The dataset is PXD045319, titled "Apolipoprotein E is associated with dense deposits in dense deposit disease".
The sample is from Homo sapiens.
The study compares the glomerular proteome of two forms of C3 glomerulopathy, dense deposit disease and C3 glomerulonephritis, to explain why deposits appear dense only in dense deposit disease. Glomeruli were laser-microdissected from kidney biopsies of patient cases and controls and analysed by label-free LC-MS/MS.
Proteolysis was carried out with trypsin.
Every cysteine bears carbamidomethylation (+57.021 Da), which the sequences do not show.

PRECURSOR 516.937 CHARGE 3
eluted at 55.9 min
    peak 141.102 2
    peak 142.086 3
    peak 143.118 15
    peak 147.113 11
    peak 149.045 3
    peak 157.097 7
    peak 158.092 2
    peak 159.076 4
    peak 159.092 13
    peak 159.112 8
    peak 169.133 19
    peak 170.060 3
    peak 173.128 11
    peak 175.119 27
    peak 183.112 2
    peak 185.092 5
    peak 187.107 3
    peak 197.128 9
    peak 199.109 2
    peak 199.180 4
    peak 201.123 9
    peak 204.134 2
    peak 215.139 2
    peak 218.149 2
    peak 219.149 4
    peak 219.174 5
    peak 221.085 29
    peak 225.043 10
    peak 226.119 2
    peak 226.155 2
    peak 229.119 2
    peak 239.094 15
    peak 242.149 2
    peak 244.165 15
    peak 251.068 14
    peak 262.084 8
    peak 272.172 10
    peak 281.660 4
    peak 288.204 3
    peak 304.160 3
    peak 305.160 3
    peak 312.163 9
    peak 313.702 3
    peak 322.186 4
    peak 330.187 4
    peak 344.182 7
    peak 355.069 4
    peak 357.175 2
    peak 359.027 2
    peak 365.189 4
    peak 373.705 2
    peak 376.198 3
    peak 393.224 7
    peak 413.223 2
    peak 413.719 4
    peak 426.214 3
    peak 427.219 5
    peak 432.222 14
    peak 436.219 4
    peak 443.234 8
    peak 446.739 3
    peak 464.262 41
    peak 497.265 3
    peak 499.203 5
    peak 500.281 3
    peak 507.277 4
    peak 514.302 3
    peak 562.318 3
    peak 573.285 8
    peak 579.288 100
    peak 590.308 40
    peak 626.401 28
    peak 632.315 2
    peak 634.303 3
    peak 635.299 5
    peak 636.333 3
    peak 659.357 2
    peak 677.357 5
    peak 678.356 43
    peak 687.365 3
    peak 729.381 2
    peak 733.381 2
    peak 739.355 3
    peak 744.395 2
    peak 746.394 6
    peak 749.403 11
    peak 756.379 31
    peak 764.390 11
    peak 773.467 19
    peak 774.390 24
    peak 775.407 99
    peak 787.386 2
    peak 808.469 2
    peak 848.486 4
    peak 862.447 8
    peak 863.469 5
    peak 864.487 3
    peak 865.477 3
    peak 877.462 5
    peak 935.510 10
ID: WK(+14.02)NFPSPVDAAFR, probability 90%
Elemental formula: C74H105N19O18 | Calculated monoisotopic mass: 1547.7885 Da | Share of listed intensity explained: 56% | Bond coverage: 10 of 12 | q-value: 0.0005 | Protein: Hemopexin (HPX, P02790) | Location: 90-102 | Organism: Homo sapiens
Annotated peaks:
157.097: PS-CO internal
158.092: y1-NH3+
159.092: imm. W
169.133: PV-CO internal
175.119: y1+
185.092: PS internal
197.128: PV internal
305.160: y2-NH3+
322.186: y2+
344.182: b5++
357.175: VDAA internal
376.198: y3-NH3+
393.224: y3+
426.214: b3-NH3+
427.219: b7-H2O++
436.219: b7++
443.234: b3+
464.262: y4+
573.285: b4-NH3+
579.288: y5+
590.308: b4+
678.356: y6+
687.365: b5+
746.394: a6+
756.379: b6-H2O+
774.390: b6+
775.407: y7+
862.447: y8+